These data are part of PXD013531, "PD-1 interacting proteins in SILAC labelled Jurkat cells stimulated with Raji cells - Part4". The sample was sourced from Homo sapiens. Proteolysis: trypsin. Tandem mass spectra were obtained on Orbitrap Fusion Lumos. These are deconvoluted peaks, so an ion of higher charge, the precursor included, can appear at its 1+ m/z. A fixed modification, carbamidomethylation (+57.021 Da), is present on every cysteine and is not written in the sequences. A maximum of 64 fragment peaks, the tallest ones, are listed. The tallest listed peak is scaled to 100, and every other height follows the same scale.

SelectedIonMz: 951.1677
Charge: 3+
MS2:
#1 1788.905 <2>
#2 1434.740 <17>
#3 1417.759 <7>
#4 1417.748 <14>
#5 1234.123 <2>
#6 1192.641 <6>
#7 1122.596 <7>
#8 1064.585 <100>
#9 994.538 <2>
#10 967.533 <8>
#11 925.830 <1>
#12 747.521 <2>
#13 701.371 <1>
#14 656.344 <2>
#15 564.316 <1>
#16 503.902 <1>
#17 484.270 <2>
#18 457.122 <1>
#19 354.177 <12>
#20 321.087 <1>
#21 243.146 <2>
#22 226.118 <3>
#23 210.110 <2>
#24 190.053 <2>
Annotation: 967.533 y9, 484.270 y9^2+, 1064.585 y10 +P, 1192.641 y11 +Q, 1417.759 y13 +PQ, 190.053 b1 +[Acetyl]-M[Oxidation], 656.344 b5, 994.538 b8 +PLQ, 1122.596 b9 +Q, 1434.740 b12 +PSQ, 226.118 int(PQ), 354.177 int(QQP), 564.316 int(PQPLQ)
Interpretation: [Acetyl]-M[Oxidation]LKPQPLQQPSQPQQPPPTQQAVAR [fairly high, 90%]
Mods: acetylation on the N-terminus and oxidation on M1; Chemical formula: C124H203N37O38S; Cleavages seen: 8 of 24; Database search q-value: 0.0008; Organism: Homo sapiens; Stretches of unproven order: L2-Q5, P6-Q8, P10-Q12, P13-Q14, P17-R25